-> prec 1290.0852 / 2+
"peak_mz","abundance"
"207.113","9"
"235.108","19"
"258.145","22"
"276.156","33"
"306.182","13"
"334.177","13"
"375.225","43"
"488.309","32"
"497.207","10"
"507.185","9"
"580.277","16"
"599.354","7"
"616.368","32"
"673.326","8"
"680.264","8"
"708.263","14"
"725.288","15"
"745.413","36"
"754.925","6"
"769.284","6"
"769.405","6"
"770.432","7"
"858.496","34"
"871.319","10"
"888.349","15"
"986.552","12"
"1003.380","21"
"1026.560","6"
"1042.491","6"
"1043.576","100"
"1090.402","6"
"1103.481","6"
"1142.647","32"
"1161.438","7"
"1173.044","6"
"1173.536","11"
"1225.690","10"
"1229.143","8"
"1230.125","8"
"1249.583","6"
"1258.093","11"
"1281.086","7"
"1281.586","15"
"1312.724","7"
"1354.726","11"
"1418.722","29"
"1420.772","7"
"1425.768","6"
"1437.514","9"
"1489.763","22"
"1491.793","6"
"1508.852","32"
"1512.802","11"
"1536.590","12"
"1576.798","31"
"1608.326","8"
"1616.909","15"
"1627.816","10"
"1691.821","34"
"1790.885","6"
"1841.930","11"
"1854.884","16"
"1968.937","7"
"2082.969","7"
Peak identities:
276.156 y2 +EK
375.225 y3 +V
488.309 y4 +L
616.368 y5 +Q
745.413 y6 +E
858.496 y7 +L
986.552 y8 +Q
1043.576 y9 +G
1142.647 y10 +V
1418.722 y12 +EM(ox)
1489.763 y13 +A
1576.798 y14 +S
1691.821 y15 +D
1854.884 y16 +Y
1968.937 y17 +N
2082.969 y19 +GG
1173.044 y21 2+ +FD
235.108 b2 +YA
497.207 b4 +FD
725.288 b7 +GGN
888.349 b8 +Y
1003.380 b9 +D
1090.402 b10 +S
1161.438 b11 +A
1437.514 b13 +EM(ox)
1536.590 b14 +V
258.145 y2-H2O
1026.560 y9-NH3
1354.726 y12-CH4SO
1425.768 y13-CH4SO
1512.802 y14-CH4SO
1627.816 y15-CH4SO
1790.885 y16-CH4SO
708.263 b7-NH3
871.319 b8-NH3
207.113 a2
1258.093 precursor-CH4SO 2+
1281.086 precursor-H2O 2+
1281.586 precursor-NH3 2+
1173.536 y21 2+ M+1
Potential peptides:
- YAFDGGNYDSAEM(ox)VGQLEQLVEK 99%
PTMs: oxidation on M13 | Theoretical neutral mass: 2578.1533 Da | Precursor error: +1.0 ppm | Share of listed intensity explained: 77% | Cleavages seen: 17 of 22 | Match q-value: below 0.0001 | Residues whose order the peaks leave open: Y1-A2, F3-D4, E12-M13, E22-K23

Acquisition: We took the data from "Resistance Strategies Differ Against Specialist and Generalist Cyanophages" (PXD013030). Sample conditions: organism: Synechococcus; treatment: cyanophage infection. The sample was digested using trypsin. Instrument: Q Exactive, HCD.